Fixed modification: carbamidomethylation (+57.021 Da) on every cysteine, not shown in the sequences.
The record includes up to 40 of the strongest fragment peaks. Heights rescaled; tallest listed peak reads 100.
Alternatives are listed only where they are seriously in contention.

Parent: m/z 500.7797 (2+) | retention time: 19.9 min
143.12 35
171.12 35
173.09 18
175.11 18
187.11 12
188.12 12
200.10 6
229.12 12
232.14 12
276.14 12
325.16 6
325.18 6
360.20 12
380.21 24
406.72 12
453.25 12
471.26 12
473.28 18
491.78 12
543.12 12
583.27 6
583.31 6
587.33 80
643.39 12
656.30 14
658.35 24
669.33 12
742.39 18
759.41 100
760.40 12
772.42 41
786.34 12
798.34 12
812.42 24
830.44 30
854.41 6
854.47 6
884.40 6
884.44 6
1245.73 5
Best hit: GLATANLQGR 0.99
Calculated mass: 999.5461 Da
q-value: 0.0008
Stretches of unproven order: G1-L2, G9-R10
Labelled peaks: [(759.41, "y(7)"), (587.33, "y(5)"), (143.12, "a(2)"), (171.12, "b(2)"), (830.44, "y(8)"), (380.21, "y(7)(2+)"), (658.35, "y(6)"), (812.42, "y(8)-H2O"), (173.09, "int. AT"), (473.28, "y(4)"), (742.39, "y(7)-NH3"), (232.14, "y(2)"), (360.20, "y(3)"), (406.72, "y(8)-H2O(2+)"), (491.78, "precursor-H2O(2+)"), (325.18, "b(4)-H2O")]

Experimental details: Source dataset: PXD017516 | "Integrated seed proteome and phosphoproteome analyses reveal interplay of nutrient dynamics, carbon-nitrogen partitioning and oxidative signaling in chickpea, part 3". The sample was sourced from Cicer arietinum. Phosphoproteome study of chickpea seeds across three sequential developmental phases (nutrient synthesis, accumulation and utilization), spanning the photoheterotrophic developing seed to mature and germinating seeds. TiO2-enriched phosphopeptides from each phase were analysed in triplicate. Digest: trypsin. The mass spectrometer used for acquisition was TripleTOF 6600.